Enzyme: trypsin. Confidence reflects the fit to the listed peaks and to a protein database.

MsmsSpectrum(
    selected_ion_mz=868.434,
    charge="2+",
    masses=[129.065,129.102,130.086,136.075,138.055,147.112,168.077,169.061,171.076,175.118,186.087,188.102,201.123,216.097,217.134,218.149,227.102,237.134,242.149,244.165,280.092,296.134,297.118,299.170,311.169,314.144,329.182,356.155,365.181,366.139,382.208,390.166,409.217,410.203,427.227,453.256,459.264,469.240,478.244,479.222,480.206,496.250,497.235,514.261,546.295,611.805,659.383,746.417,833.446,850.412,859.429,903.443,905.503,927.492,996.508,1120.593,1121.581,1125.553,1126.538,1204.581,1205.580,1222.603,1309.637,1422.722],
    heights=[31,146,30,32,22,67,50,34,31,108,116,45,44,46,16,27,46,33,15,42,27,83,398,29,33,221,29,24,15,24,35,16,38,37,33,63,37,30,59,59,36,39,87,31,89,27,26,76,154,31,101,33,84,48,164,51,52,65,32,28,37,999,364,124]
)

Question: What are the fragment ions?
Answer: 175.118 is y1 +R, 459.264 is y4 +GQV, 546.295 is y5 +S, 659.383 is y6 +I, 746.417 is y7 +S, 833.446 is y8 +S, 996.508 is y9 +Y, 1125.553 is y10 +E, 1222.603 is y11 +P, 611.805 is y11^2, 1309.637 is y12 +S, 1422.722 is y13 +L, 186.087 is b2 +QG, 314.144 is b3 +Q, 427.227 is b4 +L, 514.261 is b5 +S, 1204.581 is y11-18, 1205.580 is y11-17, 168.077 is b2-18, 169.061 is b2-17, 296.134 is b3-18, 297.118 is b3-17, 409.217 is b4-18, 410.203 is b4-17, 496.250 is b5-18, 497.235 is b5-17, 859.429 is precursor-18^2, 201.123 is int. LS, 227.102 is int. PE, 242.149 is int. QL, 299.170 is int. GQL, 311.169 is int. QLS-18, 329.182 is int. QLS, 390.166 is int. PEY, 136.075 is imm(Y)

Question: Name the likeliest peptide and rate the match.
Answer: QGQLSPEYSSISGQVR
Estimated probability: 99%

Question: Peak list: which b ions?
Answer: b2, b3, b4 and b5.